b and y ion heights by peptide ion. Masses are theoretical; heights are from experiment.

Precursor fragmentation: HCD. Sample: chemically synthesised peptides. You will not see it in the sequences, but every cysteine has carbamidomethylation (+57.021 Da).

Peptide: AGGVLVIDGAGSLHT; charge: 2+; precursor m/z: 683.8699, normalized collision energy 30
[120.066, 3] = y1, [129.066, 2] = b2, [186.087, 24] = b3, [257.124, 40] = y2, [285.156, 82] = b4, [398.240, 76] = b5, [435.719, 1] = y9++, [457.241, 6] = y4, [497.308, 38] = b6, [514.262, 19] = y5
[585.299, 6] = y6, [610.392, 4] = b7, [642.321, 45] = y7, [757.348, 56] = y8, [870.432, 100] = y9, [969.500, 61] = y10, [1082.584, 42] = y11

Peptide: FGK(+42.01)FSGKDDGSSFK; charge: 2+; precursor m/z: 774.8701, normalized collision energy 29
[147.113, 18] = y1, [205.097, 3] = b2, [294.181, 13] = y2, [375.203, 100] = b3, [381.213, 7] = y3, [468.245, 3] = y4, [514.238, 1] = y10++, [522.271, 8] = b4, [525.267, 31] = y5, [584.767, 1] = b11++
[587.772, 10] = y11++, [609.303, 4] = b5, [640.294, 14] = y6, [666.325, 3] = b6, [672.825, 41] = y12++, [701.336, 47] = y13++, [701.817, 7] = b13++, [755.321, 16] = y7, [883.416, 7] = y8, [909.446, 9] = b8
[940.437, 31] = y9, [1024.473, 14] = b9, [1027.469, 68] = y10, [1081.495, 2] = b10, [1168.527, 3] = b11, [1174.537, 65] = y11, [1255.559, 9] = b12, [1344.643, 1] = y12, [1402.627, 6] = b13

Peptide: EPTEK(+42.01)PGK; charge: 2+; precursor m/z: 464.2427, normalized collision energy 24
[147.113, 4] = y1, [204.134, 6] = y2, [227.103, 1] = b2, [301.187, 100] = y3, [351.195, 25] = y6++, [399.721, 8] = y7++, [471.293, 43] = y4, [600.335, 15] = y5, [701.383, 27] = y6

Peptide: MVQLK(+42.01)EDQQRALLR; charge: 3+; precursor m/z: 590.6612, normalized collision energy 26
[175.119, 1] = y1, [231.116, 11] = b2, [359.175, 11] = b3, [442.775, 7] = y7++, [472.259, 2] = b4, [500.288, 6] = y8++, [564.810, 23] = y9++, [642.364, 1] = b5, [649.862, 37] = y10++, [706.404, 61] = y11++
[770.434, 100] = y12++, [819.968, 17] = y13++

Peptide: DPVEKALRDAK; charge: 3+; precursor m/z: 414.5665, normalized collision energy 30
[147.113, 20] = y1, [213.087, 25] = b2, [218.150, 88] = y2, [312.155, 10] = b3, [333.177, 2] = y3, [337.203, 8] = y6++, [401.251, 35] = y7++, [441.198, 2] = b4, [455.261, 77] = b8++, [465.772, 63] = y8++
[489.278, 7] = y4, [512.775, 22] = b9++, [515.306, 100] = y9++, [548.293, 2] = b10++, [563.833, 27] = y10++, [602.362, 10] = y5, [673.399, 33] = y6, [801.494, 17] = y7, [909.515, 2] = b8, [930.537, 5] = y8

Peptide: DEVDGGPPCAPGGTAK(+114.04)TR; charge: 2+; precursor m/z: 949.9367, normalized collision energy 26
[175.119, 4] = y1, [245.077, 6] = b2, [276.167, 4] = y2, [344.145, 2] = b3, [518.305, 4] = y3, [573.215, 6] = b6, [589.342, 3] = y4, [615.306, 2] = y11++, [663.833, 100] = y12++, [670.268, 4] = b7
[690.389, 2] = y5, [692.344, 14] = y13++, [720.854, 22] = y14++, [747.411, 2] = y6, [778.368, 12] = y15++, [804.432, 5] = y7, [827.902, 8] = y16++, [892.423, 2] = y17++, [901.485, 69] = y8, [927.351, 4] = b9
[972.522, 16] = y9, [998.388, 17] = b10, [1132.553, 4] = y10, [1229.606, 16] = y11, [1310.532, 2] = b14, [1326.658, 18] = y12, [1383.680, 3] = y13, [1440.701, 3] = y14, [1555.728, 2] = y15